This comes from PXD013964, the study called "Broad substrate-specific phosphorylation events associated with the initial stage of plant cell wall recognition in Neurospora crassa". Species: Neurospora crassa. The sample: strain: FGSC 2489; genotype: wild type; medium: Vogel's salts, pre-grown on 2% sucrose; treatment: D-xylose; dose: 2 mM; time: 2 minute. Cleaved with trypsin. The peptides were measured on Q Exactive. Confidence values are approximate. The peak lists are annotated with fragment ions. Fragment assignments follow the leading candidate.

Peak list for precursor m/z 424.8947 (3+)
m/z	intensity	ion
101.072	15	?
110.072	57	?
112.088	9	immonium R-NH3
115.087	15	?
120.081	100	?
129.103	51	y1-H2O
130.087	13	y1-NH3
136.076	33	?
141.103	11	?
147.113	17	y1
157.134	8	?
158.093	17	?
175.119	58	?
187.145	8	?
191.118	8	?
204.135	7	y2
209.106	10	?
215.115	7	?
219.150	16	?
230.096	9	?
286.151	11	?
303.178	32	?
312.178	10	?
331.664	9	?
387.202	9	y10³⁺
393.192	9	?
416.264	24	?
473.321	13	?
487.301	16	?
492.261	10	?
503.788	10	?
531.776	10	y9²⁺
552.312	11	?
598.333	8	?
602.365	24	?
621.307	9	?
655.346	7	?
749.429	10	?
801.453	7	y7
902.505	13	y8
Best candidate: IPC(cam)TIDRVNGK, fairly confident
Molecular formula: C53H93N17O17S
Precursor mass error: -2.6 ppm
Intensity explained: 19%
Cleavages seen: 6 of 10
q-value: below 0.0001
Organism: Neurospora crassa